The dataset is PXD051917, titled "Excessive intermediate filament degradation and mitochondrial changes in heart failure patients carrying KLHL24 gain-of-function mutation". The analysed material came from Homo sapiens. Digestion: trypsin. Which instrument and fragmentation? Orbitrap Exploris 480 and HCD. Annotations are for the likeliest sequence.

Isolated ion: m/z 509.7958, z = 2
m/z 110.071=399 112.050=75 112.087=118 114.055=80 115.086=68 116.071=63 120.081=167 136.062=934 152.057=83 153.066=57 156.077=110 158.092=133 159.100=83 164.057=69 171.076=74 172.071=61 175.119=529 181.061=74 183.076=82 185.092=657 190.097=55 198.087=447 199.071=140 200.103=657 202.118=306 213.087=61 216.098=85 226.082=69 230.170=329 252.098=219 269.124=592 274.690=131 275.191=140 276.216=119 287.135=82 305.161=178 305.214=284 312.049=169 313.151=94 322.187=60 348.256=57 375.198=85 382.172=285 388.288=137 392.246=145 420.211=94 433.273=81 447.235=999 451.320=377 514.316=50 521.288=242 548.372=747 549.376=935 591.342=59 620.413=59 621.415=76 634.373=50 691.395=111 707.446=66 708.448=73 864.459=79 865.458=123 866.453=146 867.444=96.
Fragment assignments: 451.320 y1 | 548.372 y2 | 114.055 b1 | 185.092 b2 | 313.151 b3 | 382.172 b4-H2O | 305.214 tag ion
Ranking: {"(ac)-AAQSAPK(tmtpro)": "99%"}
PTMs: acetylation on the N-terminus and a TMTpro tag on K7; Error: -0.9 ppm; Explained intensity: 19%; Bonds covered: 5 of 6; Measured neutral mass: 1017.577 Da; Order taken from the database: S4-A5